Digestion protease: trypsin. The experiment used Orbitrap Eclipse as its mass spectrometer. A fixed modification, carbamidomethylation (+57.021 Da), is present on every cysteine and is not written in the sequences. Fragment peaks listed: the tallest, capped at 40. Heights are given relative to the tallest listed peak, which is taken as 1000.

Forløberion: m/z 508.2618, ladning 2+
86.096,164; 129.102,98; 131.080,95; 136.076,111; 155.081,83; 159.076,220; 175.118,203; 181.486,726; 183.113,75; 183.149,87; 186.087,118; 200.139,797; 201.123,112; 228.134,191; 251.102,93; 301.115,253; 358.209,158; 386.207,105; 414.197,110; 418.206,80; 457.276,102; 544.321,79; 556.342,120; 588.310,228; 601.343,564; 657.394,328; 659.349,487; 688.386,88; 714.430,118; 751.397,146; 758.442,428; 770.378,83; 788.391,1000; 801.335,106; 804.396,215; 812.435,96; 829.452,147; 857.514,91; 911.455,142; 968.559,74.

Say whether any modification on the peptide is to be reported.
None.

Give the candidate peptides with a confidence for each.
- NIEAAVQDR	0.99

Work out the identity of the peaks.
{"788.391": "y_7", "200.139": "a_2", "659.349": "y_6", "588.310": "y_5", "175.118": "y_1", "228.134": "b_2", "86.096": "imm. L/I", "414.197": "int(AVQD)", "770.378": "y_7-H2O", "418.206": "y_3"}

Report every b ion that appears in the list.
b2.